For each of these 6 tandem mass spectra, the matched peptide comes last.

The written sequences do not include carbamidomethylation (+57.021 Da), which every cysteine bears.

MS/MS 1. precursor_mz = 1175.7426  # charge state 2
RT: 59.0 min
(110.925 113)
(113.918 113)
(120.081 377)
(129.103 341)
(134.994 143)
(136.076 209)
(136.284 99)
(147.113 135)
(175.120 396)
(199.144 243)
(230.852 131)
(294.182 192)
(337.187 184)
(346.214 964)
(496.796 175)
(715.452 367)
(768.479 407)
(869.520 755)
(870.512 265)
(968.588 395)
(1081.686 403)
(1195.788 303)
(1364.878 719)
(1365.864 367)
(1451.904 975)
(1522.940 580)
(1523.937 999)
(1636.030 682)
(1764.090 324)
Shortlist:
- VVFLKQLASGLLLVTGPLVLNR (0.99)
Peak identities: 120.081: immonium F, 175.120: y1, 199.144: b2, 346.214: b3, 715.452: b6, 768.479: y7, 869.520: y8, 968.588: y9, 1081.686: y10, 1364.878: y13, 1365.864: b13-NH3, 1451.904: y14, 1522.940: y15, 1523.937: y15 isotope, 1636.030: y16, 1764.090: y17

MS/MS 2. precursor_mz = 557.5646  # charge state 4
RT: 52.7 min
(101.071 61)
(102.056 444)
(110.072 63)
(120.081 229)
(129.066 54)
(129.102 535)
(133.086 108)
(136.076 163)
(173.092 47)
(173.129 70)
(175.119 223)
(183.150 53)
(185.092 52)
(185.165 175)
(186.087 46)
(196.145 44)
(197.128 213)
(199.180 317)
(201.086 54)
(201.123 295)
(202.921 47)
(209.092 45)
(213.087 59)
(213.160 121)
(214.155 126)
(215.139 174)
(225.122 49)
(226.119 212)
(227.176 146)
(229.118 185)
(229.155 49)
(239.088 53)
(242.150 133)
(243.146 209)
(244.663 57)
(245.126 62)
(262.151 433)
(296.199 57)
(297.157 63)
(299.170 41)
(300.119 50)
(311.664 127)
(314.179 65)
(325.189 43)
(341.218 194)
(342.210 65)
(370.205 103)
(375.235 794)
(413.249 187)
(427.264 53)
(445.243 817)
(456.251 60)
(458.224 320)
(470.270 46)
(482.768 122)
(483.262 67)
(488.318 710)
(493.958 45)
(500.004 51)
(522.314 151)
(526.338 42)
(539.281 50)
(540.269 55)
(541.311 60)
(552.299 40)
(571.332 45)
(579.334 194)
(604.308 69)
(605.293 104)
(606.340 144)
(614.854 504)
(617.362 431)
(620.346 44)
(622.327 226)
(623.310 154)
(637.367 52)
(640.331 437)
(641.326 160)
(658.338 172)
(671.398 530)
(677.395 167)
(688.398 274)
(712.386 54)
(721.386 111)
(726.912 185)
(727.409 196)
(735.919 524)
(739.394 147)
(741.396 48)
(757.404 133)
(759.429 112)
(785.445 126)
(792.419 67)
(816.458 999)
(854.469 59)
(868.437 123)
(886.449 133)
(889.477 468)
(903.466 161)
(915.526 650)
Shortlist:
- QLVDTTVELANKVGAAEIISR (0.99)
Peak identities: 101.071: a1, 102.056: immonium E, 129.066: int GA, 173.092: int AE-CO, 173.129: int TV-CO, 175.119: y1, 185.165: int LV-CO, 186.087: int AN, 199.180: int II-CO, 201.086: int AE, 201.123: int TV, 213.160: int LV, 214.155: a2, 225.122: b2-NH3, 227.176: int II, 229.118: int VE, 242.150: b2, 243.146: int NK, 244.663: y4++, 245.126: y2-NH3, 262.151: y2, 299.170: int LAN, 341.218: b3, 375.235: y3, 413.249: int ANKV, 427.264: int LANK, 456.251: b4, 488.318: y4, 522.314: y10++, 539.281: b5-H2O, 540.269: b5-NH3, 579.334: y11++, 606.340: y12-NH3++, 614.854: y12++, 617.362: y5, 640.331: b6-H2O, 658.338: b6, 671.398: y13++, 688.398: y6, 726.912: y14-H2O++, 727.409: y14-NH3++, 735.919: y14++, 739.394: b7-H2O, 757.404: b7, 759.429: y7, 785.445: y15++, 816.458: y8, 868.437: b8-H2O, 886.449: b8, 915.526: y9

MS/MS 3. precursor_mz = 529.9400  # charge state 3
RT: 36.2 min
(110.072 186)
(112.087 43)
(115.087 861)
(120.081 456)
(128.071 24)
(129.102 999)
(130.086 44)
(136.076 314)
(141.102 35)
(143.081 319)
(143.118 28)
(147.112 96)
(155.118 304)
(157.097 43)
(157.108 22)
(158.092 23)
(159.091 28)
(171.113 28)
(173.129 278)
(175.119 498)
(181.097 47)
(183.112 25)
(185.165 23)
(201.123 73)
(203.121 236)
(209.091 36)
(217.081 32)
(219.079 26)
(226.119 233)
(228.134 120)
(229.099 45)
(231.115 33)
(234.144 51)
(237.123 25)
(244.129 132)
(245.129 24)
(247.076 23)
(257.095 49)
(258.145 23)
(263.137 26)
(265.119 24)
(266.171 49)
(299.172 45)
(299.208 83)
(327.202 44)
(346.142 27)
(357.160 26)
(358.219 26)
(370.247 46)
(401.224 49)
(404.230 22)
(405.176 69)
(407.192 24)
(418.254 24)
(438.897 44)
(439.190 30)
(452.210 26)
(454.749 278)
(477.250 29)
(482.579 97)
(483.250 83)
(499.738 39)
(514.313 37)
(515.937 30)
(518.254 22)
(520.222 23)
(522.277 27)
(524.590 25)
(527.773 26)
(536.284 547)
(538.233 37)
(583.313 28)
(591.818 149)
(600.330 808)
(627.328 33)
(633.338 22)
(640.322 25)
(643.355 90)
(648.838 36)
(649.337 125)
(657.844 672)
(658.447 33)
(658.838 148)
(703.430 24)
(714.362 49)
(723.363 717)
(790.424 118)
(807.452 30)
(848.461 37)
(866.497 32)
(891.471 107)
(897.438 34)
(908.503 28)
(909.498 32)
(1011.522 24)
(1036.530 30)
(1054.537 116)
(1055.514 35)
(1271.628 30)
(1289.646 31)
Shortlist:
- [Carbamyl]-VMDKYTFELSRR (0.90)
Peak identities: 112.087: immonium R-NH3, 115.087: a1, 120.081: immonium F, 136.076: immonium Y, 143.081: b1, 157.108: y1-H2O, 158.092: y1-NH3, 173.129: int LS-CO, 175.119: y1, 183.112: int LS-H2O, 201.123: int LS, 219.079: int MD-CO, 237.123: int YT-CO, 244.129: int DK, 247.076: int MD, 265.119: int YT, 266.171: y4++, 401.224: y3-NH3, 404.230: y6++, 407.192: int DKY, 418.254: y3, 438.897: y10+++, 454.749: y7++, 482.579: y11+++, 514.313: y4-NH3, 527.773: y8-NH3++, 536.284: y8++, 538.233: int MDKY, 591.818: y9-NH3++, 600.330: y9++, 643.355: y5-NH3, 648.838: y10-H2O++, 649.337: y10-NH3++, 657.844: y10++, 714.362: y11-H2O++, 723.363: y11++, 790.424: y6-NH3, 807.452: y6, 891.471: y7-NH3, 908.503: y7, 909.498: y7 isotope, 1054.537: y8-NH3

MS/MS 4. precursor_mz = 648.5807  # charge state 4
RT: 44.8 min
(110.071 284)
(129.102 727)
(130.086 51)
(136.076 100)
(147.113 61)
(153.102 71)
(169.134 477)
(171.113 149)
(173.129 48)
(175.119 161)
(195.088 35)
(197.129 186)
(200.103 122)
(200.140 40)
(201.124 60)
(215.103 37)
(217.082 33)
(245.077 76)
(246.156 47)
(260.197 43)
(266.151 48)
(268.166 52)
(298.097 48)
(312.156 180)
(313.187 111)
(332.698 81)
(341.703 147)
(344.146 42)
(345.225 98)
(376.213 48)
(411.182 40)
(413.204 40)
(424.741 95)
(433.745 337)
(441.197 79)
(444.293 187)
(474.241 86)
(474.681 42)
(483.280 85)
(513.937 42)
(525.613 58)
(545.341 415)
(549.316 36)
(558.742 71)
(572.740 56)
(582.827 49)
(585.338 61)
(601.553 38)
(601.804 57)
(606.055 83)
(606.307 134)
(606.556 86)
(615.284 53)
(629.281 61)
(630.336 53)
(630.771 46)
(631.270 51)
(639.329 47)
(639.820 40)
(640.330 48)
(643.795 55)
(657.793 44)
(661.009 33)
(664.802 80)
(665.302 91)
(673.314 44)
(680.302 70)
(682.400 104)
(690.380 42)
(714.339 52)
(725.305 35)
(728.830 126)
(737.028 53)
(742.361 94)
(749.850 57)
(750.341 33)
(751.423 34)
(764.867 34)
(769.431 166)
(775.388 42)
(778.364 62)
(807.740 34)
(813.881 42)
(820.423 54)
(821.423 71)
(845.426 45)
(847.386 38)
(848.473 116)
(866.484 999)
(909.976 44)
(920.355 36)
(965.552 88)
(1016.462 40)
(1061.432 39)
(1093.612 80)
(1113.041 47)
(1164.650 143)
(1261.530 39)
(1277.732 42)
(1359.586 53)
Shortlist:
- [Acetyl]-KPVDEYKDCHLAQVPSHTVVAR (0.99)
Peak identities: 110.071: immonium H, 136.076: immonium Y, 169.134: int PV-CO, 171.113: b1, 173.129: int TV-CO, 175.119: y1, 197.129: int PV, 200.103: int AQ, 201.124: int TV, 215.103: int VD, 217.082: int DE-CO, 245.077: int DE, 246.156: y2, 268.166: b2, 298.097: int CH, 312.156: int PVD, 313.187: int LAQ, 332.698: y6-H2O++, 341.703: y6++, 344.146: int VDE, 345.225: y3, 376.213: y7-H2O++, 411.182: int CHL, 424.741: y8-H2O++, 433.745: y8++, 441.197: int PVDE, 444.293: y4, 483.280: y9++, 525.613: y14+++, 545.341: y5, 582.827: y11++, 606.055: y21++++, 606.307: y21++++ isotope, 606.556: y21++++ 2nd isotope, 657.793: b10++, 661.009: y17+++, 682.400: y6, 714.339: b11++, 742.361: y19+++, 749.850: b12++, 751.423: y7-H2O, 769.431: y7, 775.388: y20+++, 807.740: y21+++, 813.881: b13++, 845.426: y15++, 848.473: y8-H2O, 866.484: y8, 965.552: y9, 1093.612: y10, 1113.041: y19++, 1164.650: y11, 1277.732: y12

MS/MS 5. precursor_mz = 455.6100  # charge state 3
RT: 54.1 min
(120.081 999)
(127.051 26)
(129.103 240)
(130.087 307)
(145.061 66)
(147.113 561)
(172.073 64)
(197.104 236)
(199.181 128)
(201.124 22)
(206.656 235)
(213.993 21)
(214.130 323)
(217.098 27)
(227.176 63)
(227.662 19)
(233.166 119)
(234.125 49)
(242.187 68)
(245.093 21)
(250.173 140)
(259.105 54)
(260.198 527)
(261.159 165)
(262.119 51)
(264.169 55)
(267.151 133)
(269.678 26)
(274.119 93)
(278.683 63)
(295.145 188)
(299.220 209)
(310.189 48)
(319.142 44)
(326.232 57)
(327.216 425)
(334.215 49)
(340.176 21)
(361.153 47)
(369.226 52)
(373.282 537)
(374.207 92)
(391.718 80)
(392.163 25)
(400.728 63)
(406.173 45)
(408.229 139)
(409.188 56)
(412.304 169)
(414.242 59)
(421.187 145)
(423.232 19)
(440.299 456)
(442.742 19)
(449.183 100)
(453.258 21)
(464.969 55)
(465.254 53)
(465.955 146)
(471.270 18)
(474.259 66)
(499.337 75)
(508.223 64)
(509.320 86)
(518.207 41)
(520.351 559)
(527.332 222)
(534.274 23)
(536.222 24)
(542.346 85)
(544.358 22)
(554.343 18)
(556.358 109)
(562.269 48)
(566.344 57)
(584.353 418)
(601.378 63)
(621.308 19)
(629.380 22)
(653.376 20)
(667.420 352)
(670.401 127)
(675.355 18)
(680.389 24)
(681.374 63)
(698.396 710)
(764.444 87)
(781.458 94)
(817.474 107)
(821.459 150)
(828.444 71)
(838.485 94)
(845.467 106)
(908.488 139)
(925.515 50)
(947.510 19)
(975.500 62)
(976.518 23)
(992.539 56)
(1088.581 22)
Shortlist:
- GRILSGNFFLLK (0.99)
Peak identities: 120.081: immonium F, 127.051: int SG-H2O, 129.103: y1-H2O, 130.087: y1-NH3, 145.061: int SG, 147.113: y1, 172.073: int GN, 197.104: b2-NH3, 199.181: int IL-CO, 201.124: int LS, 214.130: b2, 227.176: int IL, 233.166: int FL-CO, 234.125: int NF-CO, 242.187: y2-H2O, 259.105: int SGN, 260.198: y2, 261.159: int FL, 262.119: int NF, 264.169: b5++, 267.151: int FF-CO, 295.145: int FF, 299.220: a3, 310.189: b3-NH3, 319.142: int GNF, 327.216: b3, 334.215: y5++, 373.282: y3, 406.173: int SGNF, 408.229: int FFL, 409.188: int NFF, 412.304: a4, 423.232: b8++, 440.299: b4, 499.337: a5, 509.320: b5-H2O, 520.351: y4, 527.332: b5, 556.358: a6, 566.344: b6-H2O, 584.353: b6, 667.420: y5, 670.401: a7, 680.389: b7-H2O, 681.374: b7-NH3, 698.396: b7, 781.458: y6, 817.474: a8, 821.459: y7-NH3, 828.444: b8-NH3, 838.485: y7, 845.467: b8, 908.488: y8-NH3, 925.515: y8, 975.500: b9-NH3, 992.539: b9

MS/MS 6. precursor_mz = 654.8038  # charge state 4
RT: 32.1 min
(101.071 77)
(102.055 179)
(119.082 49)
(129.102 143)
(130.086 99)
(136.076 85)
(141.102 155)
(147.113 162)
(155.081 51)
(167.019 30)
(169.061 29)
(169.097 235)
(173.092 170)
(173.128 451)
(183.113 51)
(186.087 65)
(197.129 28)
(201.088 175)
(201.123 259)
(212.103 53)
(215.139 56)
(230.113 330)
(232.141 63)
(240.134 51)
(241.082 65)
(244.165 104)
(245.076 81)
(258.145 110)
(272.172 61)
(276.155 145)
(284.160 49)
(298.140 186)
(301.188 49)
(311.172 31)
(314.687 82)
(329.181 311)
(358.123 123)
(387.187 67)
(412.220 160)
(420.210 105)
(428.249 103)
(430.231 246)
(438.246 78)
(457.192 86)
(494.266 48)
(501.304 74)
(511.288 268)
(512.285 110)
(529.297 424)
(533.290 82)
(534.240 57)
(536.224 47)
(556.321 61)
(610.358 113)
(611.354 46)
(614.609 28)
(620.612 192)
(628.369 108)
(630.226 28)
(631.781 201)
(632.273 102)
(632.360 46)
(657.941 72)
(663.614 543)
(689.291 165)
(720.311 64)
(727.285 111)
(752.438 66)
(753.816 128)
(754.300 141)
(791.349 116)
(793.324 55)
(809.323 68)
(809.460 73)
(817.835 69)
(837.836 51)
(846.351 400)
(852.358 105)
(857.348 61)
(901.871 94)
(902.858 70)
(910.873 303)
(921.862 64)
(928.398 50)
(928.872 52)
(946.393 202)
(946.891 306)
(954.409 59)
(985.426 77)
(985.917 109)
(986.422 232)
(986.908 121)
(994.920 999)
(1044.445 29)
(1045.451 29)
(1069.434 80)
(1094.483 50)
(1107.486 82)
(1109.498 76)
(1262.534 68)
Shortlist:
- TVTQVVPAEGQEN[Deamidated]GQREEEEEEK (0.95)
Peak identities: 101.071: immonium Q, 102.055: immonium E, 129.102: y1-H2O, 130.086: y1-NH3, 141.102: int PA-CO, 147.113: y1, 169.097: int PA, 173.092: int AE-CO, 173.128: a2, 183.113: b2-H2O, 186.087: int GQ, 197.129: int VP, 201.088: int AE, 201.123: b2, 212.103: int TQ-H2O, 230.113: int TQ, 245.076: int EN[Deamidated], 258.145: y2-H2O, 276.155: y2, 284.160: b3-H2O, 298.140: int PAE, 311.172: int VTQ-H2O, 329.181: int VTQ, 387.187: y3-H2O, 412.220: b4-H2O, 428.249: int VTQV, 430.231: b4, 501.304: a5, 511.288: b5-H2O, 529.297: b5, 534.240: y4, 610.358: b6-H2O, 628.369: b6, 631.781: y10++, 663.614: y17+++, 689.291: y11++, 753.816: y12++, 809.323: y13-NH3++, 817.835: y13++, 837.836: y14-NH3++, 846.351: y14++, 901.871: y15-H2O++, 910.873: y15++, 946.393: y16++, 946.891: y16++ isotope, 985.917: y17-H2O++, 986.422: y17-H2O++ isotope, 994.920: y17++, 1044.445: y18++

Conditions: Species sampled: Homo sapiens. Cleaved with trypsin. The fragmentation method was HCD.